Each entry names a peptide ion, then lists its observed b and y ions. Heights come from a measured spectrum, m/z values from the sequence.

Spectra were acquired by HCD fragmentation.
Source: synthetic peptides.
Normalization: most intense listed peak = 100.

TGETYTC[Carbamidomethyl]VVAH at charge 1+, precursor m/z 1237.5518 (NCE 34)
156.077 100 y1+
159.076 15 b2+
227.114 76 y2+
288.119 42 b3+
326.182 49 y3+
389.167 33 b4+
425.251 19 y4+
552.230 31 b5+
585.281 23 y5+
653.278 20 b6+
813.308 23 b7+
912.377 20 b8+
1011.445 8 b9+

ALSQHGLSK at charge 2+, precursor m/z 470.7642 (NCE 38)
147.113 100 y1+
185.128 50 b2+
234.145 50 y2+
347.229 8 y3+
404.250 65 y4+
541.309 73 y5+
594.299 10 b6+
669.368 13 y6+
756.400 77 y7+

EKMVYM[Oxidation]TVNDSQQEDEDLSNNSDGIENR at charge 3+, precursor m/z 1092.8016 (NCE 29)
175.119 16 y1+
258.145 8 b2+
289.162 37 y2+
418.204 46 y3+
488.254 21 b4+
588.310 55 y5+
703.337 25 y6+
790.369 39 y7+
850.369 9 b14++
899.400 9 b7+
904.412 35 y8+
998.469 16 b8+
1018.455 40 y9+
1105.487 100 y10+
1218.571 21 y11+
1333.598 18 y12+
1442.629 11 b12+

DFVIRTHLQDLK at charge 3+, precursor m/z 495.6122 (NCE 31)
147.113 39 y1+
260.197 100 y2+
263.103 52 b2+
308.687 1 y5++
362.171 9 b3+
375.224 8 y3+
377.216 1 y6++
427.740 1 y7++
435.235 11 b7++
491.777 7 b8++
503.282 7 y4+
505.791 8 y8++
555.806 20 b9++
562.333 45 y9++
611.867 83 y10++
613.320 44 b10++
616.366 9 y5+
631.356 3 b5+
669.862 1 b11++
685.401 3 y11++
732.404 3 b6+
753.425 1 y6+
854.473 1 y7+
869.463 8 b7+
982.547 2 b8+
1010.574 1 y8+
1110.605 1 b9+
1225.632 1 b10+

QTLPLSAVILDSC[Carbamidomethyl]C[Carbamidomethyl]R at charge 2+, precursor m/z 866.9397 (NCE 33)
175.119 5 y1+
230.114 32 b2+
335.150 2 y2+
343.198 14 b3+
495.180 3 y3+
582.212 43 y4+
640.366 1 b6+
695.844 6 y12++
697.239 21 y5+
752.387 3 y13++
810.323 34 y6+
923.407 49 y7+
1022.476 31 y8+
1093.513 27 y9+
1180.545 40 y10+
1293.629 10 y11+
1390.682 100 y12+
1503.766 7 y13+

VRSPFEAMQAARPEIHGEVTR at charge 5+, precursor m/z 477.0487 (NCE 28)
175.119 8 y1+
220.634 12 b4++
256.177 9 b2+
294.169 4 b5++
343.209 37 b3+
349.683 28 y6++
358.690 16 b6++
375.235 6 y3+
394.208 5 b7++
406.225 24 y7++
422.230 8 y11+++
440.262 7 b4+
445.909 26 y12+++
488.595 69 y13+++
504.278 3 y4+
519.272 13 y9++
532.275 87 y14+++
555.955 100 y15+++
561.299 43 y5+
587.330 67 b5+
597.323 10 y10++
598.969 56 y16+++
632.841 27 y11++
647.992 4 y17+++
668.360 70 y12++
698.358 8 y6+
716.373 27 b6+
732.389 58 y13++
787.410 17 b7+
797.910 14 y14++

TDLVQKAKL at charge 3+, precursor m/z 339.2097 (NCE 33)
132.102 100 y1+
260.197 88 y2+
331.234 59 y3+
459.329 66 y4+
587.388 52 y5+
686.456 75 y6+